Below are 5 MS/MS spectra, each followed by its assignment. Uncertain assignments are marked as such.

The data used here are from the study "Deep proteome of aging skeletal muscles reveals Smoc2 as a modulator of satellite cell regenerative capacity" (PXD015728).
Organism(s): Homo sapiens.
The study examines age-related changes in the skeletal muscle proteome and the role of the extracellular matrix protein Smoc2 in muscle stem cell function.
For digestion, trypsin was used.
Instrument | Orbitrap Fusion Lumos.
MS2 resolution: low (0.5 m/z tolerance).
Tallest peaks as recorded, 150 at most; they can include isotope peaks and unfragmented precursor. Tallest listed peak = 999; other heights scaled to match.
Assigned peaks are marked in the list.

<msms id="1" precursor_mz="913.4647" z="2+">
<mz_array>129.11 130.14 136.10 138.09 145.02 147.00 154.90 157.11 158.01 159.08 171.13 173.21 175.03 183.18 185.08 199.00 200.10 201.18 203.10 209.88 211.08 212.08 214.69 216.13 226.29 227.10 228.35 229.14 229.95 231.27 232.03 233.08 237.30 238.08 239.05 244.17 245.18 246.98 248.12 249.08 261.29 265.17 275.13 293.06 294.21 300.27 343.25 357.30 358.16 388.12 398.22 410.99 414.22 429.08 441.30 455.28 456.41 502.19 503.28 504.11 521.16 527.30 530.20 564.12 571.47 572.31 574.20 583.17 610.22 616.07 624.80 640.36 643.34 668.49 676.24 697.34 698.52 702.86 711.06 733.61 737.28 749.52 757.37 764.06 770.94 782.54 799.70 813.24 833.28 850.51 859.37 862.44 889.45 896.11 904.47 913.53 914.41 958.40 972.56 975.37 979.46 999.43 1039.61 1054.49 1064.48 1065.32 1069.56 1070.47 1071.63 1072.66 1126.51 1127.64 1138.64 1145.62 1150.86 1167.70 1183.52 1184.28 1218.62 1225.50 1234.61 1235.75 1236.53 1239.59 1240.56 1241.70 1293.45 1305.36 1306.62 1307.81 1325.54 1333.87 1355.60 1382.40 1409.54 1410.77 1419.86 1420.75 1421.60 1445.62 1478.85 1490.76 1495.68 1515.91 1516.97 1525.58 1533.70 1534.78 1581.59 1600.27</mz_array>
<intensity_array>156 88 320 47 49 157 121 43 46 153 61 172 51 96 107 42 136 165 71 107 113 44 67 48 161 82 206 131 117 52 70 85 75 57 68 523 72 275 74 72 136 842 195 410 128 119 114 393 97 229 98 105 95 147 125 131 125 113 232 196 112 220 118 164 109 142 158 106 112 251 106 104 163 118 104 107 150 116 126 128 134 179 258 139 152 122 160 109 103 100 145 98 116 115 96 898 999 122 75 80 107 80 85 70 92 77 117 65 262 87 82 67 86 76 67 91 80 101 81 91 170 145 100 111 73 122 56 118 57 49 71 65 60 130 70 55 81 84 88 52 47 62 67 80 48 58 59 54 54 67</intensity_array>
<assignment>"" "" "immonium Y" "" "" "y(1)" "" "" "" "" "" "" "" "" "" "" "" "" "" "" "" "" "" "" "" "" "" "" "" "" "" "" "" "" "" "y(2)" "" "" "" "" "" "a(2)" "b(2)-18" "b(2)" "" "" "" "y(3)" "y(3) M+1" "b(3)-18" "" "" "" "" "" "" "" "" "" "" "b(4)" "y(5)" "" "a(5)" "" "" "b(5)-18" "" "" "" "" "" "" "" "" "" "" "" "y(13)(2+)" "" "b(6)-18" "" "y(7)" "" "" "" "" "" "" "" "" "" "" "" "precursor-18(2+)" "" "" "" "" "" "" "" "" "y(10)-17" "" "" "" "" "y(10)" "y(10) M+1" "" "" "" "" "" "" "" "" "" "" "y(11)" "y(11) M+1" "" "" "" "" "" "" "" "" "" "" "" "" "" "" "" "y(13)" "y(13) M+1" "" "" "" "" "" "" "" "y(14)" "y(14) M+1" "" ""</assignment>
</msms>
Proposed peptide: EYLDAYNSLTEAVLPK
Posterior probability: 99%
Also possible: none
PTMs: none
Formula: C83H128N18O28
Matched intensity: 28%
Taxon: Homo sapiens
Peptide ends: one end was not made by the enzyme

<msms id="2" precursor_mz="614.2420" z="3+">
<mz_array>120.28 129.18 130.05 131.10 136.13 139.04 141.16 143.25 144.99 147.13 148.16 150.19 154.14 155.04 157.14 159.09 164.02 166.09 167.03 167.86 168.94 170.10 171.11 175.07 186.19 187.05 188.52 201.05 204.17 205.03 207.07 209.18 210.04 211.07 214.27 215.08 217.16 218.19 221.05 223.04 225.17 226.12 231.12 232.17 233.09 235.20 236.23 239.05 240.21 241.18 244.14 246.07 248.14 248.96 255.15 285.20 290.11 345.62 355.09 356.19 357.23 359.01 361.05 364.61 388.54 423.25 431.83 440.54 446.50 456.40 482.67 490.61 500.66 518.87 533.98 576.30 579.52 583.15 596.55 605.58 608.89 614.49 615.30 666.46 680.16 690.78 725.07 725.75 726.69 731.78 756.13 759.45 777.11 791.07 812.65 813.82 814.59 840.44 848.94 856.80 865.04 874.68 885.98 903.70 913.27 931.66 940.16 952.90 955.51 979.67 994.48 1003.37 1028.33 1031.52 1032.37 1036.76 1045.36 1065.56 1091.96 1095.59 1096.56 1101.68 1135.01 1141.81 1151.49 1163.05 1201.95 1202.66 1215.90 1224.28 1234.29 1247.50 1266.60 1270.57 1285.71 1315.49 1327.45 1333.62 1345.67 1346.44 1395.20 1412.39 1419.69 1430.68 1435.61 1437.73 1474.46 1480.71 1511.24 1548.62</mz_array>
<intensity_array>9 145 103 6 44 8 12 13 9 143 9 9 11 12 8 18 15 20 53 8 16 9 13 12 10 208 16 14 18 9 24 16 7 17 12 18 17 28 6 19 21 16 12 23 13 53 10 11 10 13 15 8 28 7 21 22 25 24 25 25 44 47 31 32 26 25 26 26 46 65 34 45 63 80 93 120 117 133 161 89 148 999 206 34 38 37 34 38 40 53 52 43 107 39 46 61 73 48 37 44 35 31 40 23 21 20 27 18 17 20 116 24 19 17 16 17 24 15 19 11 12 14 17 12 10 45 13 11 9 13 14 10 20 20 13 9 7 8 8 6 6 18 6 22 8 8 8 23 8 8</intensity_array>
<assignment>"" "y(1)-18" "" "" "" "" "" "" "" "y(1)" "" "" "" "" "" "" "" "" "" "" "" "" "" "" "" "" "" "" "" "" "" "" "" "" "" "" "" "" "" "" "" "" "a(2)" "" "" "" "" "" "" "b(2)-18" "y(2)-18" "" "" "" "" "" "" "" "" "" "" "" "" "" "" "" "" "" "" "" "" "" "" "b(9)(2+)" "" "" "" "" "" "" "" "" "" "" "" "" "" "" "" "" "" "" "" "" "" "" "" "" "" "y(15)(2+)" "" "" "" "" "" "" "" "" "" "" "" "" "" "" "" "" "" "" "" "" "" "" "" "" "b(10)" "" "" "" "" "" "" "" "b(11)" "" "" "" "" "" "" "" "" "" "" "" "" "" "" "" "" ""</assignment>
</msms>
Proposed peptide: EEESSEEESDDEIADK
Posterior probability: 60%
Also possible: something else (40%)

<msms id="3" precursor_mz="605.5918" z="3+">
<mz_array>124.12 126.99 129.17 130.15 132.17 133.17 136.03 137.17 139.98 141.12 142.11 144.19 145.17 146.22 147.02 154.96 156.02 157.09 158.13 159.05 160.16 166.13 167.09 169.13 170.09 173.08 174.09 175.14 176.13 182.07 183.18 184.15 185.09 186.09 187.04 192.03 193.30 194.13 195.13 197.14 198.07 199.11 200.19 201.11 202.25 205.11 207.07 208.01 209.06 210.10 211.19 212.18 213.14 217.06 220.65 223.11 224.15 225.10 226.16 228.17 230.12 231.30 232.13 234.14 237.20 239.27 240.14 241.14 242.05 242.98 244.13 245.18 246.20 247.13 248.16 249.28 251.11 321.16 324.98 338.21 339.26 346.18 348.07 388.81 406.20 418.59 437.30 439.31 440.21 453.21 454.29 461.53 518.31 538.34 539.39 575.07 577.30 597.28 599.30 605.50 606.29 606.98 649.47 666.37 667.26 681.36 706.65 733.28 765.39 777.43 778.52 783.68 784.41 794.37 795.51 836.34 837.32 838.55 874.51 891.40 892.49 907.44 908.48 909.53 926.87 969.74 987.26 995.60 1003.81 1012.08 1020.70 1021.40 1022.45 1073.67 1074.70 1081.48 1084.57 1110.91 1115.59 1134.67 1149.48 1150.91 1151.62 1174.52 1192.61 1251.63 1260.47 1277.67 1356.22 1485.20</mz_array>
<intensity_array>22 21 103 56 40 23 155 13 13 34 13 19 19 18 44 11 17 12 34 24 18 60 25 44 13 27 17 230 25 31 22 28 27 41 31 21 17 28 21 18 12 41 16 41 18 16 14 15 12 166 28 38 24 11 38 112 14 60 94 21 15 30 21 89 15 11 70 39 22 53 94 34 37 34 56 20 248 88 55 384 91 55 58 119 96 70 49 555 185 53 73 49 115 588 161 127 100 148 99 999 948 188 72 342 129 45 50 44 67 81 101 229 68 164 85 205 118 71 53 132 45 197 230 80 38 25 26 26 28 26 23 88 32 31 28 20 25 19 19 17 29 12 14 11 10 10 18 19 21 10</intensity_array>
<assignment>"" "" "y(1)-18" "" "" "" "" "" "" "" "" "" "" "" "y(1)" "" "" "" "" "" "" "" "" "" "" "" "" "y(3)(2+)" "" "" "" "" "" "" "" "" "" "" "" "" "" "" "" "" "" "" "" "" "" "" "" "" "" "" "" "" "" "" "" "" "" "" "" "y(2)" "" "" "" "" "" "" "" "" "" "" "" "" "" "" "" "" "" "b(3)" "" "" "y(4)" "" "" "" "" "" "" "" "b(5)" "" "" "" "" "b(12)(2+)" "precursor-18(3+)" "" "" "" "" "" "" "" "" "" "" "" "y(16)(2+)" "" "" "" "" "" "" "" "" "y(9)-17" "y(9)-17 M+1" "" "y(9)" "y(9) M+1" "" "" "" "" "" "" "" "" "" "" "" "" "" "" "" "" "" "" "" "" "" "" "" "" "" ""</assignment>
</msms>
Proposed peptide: EESTAASETTEGSQGDSK picked at isotope +1
Posterior probability: 70%
Also possible: something else (30%)

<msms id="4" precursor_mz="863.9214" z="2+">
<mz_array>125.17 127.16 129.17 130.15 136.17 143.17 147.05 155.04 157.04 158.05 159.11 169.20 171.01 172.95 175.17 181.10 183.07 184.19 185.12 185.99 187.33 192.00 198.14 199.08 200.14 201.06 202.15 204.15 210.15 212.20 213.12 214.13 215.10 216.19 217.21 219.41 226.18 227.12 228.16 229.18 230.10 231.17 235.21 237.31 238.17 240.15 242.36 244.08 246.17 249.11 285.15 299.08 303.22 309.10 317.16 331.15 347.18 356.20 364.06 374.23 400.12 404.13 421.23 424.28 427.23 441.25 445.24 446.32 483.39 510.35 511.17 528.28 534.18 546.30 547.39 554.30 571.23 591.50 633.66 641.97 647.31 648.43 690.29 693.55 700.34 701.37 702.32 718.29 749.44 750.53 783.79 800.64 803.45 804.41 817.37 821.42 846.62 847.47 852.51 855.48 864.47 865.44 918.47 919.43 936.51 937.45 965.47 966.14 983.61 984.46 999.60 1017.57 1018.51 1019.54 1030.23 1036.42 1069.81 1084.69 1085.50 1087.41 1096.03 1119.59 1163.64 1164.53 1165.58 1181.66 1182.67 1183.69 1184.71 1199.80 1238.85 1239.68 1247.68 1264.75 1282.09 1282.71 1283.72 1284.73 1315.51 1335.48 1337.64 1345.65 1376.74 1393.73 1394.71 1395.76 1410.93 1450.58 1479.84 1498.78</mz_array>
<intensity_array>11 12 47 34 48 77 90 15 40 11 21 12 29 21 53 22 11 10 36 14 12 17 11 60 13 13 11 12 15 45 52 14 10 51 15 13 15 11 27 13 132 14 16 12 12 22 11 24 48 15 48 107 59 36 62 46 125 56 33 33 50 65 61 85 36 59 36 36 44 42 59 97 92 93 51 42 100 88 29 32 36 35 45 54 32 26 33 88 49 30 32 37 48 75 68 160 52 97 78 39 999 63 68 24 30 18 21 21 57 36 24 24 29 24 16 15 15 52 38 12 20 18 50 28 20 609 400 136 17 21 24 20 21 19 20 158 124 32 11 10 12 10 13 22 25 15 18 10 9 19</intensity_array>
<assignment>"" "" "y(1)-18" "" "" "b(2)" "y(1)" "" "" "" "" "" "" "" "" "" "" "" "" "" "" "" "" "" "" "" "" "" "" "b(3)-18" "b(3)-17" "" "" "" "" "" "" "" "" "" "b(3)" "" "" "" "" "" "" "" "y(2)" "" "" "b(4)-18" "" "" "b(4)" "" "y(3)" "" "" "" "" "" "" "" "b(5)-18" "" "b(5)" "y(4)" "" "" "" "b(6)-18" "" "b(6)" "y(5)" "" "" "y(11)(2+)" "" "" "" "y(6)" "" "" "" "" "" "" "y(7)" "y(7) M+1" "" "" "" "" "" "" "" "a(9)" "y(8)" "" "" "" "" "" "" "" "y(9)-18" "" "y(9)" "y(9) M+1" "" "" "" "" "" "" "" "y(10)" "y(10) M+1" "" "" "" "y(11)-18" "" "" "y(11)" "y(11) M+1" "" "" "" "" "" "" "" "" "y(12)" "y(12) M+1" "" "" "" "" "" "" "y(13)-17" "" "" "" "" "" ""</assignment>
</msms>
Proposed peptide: AASSQTPTMCTTTVTVK
Posterior probability: 99%
Also possible: none
PTMs: none
Formula: C70H123N19O27S2
Matched intensity: 40%
Taxon: Homo sapiens

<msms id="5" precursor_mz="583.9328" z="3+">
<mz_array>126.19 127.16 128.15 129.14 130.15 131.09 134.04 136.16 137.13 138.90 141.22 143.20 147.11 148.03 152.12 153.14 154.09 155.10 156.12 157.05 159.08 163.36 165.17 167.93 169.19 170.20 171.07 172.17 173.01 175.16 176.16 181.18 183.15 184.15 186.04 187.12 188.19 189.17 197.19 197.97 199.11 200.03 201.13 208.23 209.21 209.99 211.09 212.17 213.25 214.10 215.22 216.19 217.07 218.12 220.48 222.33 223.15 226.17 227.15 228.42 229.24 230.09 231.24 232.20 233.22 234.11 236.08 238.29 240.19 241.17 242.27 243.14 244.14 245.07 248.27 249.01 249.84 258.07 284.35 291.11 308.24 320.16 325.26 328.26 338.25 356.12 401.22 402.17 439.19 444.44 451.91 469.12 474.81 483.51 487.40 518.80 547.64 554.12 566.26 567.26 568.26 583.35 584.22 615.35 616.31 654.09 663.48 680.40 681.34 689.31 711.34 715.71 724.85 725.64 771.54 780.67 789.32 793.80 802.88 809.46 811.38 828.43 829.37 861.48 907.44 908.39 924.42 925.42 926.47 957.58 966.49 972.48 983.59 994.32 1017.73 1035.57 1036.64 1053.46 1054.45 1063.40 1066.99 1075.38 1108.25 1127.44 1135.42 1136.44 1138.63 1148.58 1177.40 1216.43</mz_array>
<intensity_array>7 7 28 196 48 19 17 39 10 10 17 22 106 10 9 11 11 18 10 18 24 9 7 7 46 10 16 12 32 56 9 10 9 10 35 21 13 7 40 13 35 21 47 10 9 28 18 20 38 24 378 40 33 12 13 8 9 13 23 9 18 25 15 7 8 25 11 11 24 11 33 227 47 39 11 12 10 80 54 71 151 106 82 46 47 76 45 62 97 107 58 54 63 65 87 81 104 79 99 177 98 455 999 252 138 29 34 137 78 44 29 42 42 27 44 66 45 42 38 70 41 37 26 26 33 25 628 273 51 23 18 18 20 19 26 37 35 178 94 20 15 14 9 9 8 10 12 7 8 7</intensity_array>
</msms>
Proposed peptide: unknown